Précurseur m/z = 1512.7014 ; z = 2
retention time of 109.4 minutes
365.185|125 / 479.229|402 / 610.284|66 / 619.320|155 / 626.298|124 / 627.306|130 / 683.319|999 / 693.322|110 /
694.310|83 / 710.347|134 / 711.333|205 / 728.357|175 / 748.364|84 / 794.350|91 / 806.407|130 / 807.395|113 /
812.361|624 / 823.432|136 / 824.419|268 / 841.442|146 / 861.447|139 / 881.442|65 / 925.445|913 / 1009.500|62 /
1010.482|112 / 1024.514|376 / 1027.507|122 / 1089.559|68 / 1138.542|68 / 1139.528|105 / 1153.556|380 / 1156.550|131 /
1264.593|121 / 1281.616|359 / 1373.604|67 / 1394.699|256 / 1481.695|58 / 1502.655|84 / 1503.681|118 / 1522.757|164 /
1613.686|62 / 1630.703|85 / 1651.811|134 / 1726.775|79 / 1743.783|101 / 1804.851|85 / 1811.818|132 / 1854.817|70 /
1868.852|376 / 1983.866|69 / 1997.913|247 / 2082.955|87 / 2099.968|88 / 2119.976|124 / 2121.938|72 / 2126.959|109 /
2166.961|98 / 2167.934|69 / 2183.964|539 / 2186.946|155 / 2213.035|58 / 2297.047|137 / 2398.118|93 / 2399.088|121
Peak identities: {"365.185": "y3", "479.229": "y4", "610.284": "b6-NH3", "619.320": "y6-CH4SO", "626.298": "y5", "627.306": "b6", "683.319": "y6", "710.347": "b7-H2O", "711.333": "b7-NH3", "728.357": "b7", "748.364": "y7-CH4SO", "794.350": "y7-H2O", "812.361": "y7", "823.432": "b8-H2O", "824.419": "b8-NH3", "841.442": "b8", "861.447": "y8-CH4SO", "881.442": "b9-NH3", "925.445": "y8", "1009.500": "b10-H2O", "1010.482": "b10-NH3", "1024.514": "y9", "1027.507": "b10", "1089.559": "y10-CH4SO", "1138.542": "b11-H2O", "1139.528": "b11-NH3", "1153.556": "y10", "1156.550": "b11", "1264.593": "y11-NH3", "1281.616": "y11", "1373.604": "b13", "1394.699": "y12", "1502.655": "b14", "1503.681": "p-H2O++", "1522.757": "y13", "1613.686": "b15-NH3", "1630.703": "b15", "1651.811": "y14", "1726.775": "b16-NH3", "1743.783": "b16", "1804.851": "y16-CH4SO", "1811.818": "y15", "1854.817": "b17-NH3", "1868.852": "y16", "1983.866": "b18-NH3", "1997.913": "y17", "2099.968": "b19", "2119.976": "y19-CH4SO", "2126.959": "y18", "2183.964": "y19", "2213.035": "b20", "2297.047": "y20", "2399.088": "b22"}
Putative IDs:
- LDLNGNTLGEEGC[Carbamidomethyl]EQLQEVLEGFNM[Oxidation]AK (prob. 0.99)
Mods: carbamidomethylation on C13 and oxidation on M25 | Elemental formula: C126H202N34O48S2 | Explained intensity: 91% | Cleavages seen: 19 of 26 | Protein: Ran GTPase-activating protein 1 (RANGAP1, P46060) | Residues: 326-352 | Protein's organism: Homo sapiens | Observed mass: 3023.388 Da | Residues the ladder does not order: L1-N6, M25-K27

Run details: The sample under study is from Homo sapiens. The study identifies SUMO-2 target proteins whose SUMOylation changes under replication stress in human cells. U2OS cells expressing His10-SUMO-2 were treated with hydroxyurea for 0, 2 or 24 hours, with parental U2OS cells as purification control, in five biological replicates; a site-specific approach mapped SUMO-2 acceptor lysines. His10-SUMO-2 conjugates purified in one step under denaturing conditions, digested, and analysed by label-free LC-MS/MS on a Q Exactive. Conditions of this sample: strain: U2OS; treatment: hydroxyurea; time: 24 h; extract: His10-SUMO-2 conjugate purification (denaturing). The enzyme used for digestion was trypsin. Fragmentation method: HCD.